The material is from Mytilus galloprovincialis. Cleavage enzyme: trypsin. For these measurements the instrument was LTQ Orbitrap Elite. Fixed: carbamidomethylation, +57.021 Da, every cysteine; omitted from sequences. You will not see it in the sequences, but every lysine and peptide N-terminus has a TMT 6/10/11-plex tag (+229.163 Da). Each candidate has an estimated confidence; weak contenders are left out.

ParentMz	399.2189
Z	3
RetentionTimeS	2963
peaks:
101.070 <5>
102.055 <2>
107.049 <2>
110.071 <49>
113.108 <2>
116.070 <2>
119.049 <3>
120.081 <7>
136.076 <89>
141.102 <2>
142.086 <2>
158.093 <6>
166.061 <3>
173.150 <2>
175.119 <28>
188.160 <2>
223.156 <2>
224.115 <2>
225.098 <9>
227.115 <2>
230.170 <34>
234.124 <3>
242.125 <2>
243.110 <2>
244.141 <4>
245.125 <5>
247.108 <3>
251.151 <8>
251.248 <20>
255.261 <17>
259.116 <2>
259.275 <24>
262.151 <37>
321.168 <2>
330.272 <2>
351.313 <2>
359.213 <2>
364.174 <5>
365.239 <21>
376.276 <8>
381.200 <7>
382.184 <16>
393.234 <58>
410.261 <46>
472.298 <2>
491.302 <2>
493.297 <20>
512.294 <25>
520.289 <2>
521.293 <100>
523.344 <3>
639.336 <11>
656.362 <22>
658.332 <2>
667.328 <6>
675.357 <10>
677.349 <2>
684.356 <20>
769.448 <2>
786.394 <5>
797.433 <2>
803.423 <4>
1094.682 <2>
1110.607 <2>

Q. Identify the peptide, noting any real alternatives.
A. YQYLHSR
Estimated confidence: very strong, 99%
Next best: none

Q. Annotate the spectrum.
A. imm. Q = 101.070, imm. H = 110.071, imm. Y = 136.076, y1-17 = 158.093, y1 = 175.119, int(LH-28) = 223.156, int(HS) = 225.098, tag ion = 230.170, y2-18 = 244.141, y2-17 = 245.125, int(LH) = 251.151, y2 = 262.151, a1 = 365.239, y3-18 = 381.200, y3-17 = 382.184, b1 = 393.234, a2 = 493.297, y4 = 512.294, b2 = 521.293, a3 = 656.362, y5-17 = 658.332, b3-17 = 667.328, y5 = 675.357, b3 = 684.356, a4 = 769.448, y6-17 = 786.394, b4 = 797.433, y6 = 803.423

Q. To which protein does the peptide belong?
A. Sperm microtubule inner protein 1 C-terminal domain-containing protein (MGAL_10B024071, A0A8B6G6D6), residues 126 to 132.